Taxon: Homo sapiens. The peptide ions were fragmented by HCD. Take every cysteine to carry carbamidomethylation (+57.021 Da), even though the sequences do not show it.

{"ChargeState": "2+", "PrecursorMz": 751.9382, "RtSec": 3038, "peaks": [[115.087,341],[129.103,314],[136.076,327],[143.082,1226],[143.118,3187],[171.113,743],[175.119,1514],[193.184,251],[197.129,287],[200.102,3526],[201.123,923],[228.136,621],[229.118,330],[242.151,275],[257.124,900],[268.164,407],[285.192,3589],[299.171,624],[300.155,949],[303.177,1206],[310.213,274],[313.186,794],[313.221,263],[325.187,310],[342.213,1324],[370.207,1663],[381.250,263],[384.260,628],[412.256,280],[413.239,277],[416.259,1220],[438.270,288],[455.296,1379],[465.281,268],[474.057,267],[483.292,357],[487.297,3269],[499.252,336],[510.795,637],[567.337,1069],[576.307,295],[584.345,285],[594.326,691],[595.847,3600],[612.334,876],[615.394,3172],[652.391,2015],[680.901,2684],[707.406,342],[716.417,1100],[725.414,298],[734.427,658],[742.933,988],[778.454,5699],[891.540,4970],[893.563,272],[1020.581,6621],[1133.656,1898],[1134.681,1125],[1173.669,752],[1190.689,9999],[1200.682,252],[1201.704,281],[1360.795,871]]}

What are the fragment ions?
| m/z | ion |
|---|---|
| 175.119 | y1 |
| 303.177 | y2 |
| 416.259 | y3 |
| 487.297 | y4 |
| 615.394 | y5 |
| 778.454 | y6 |
| 891.540 | y7 |
| 1020.581 | y8 |
| 510.795 | y8^2+ |
| 1133.656 | y9 |
| 567.337 | y9^2+ |
| 1190.689 | y10 |
| 595.847 | y10^2+ |
| 652.391 | y11^2+ |
| 1360.795 | y12 |
| 680.901 | y12^2+ |
| 716.417 | y13^2+ |
| 143.082 | b2 |
| 200.102 | b3 |
| 313.186 | b4 |
| 370.207 | b5 |
| 483.292 | b6 |
| 612.334 | b7 |
| 725.414 | b8 |
| 1173.669 | y10-NH3 |
| 465.281 | b6-H2O |
| 594.326 | b7-H2O |
| 707.406 | b8-H2O |
| 115.087 | a2 |
| 285.192 | a4 |
| 342.213 | a5 |
| 455.296 | a6 |
| 742.933 | precursor-H2O^2+ |
| 143.118 | internal-GI-CO |
| 171.113 | internal-GI |
| 228.136 | internal-GIG |
| 242.151 | internal-IQ |
| 299.171 | internal-AGIG |
| 300.155 | internal-GLE |
| 313.221 | internal-KAI |
| 413.239 | internal-IGLE |
| 136.076 | imm Y |

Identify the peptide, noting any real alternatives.
AAGIGLELYKAIQR
Confidence in the match: 99%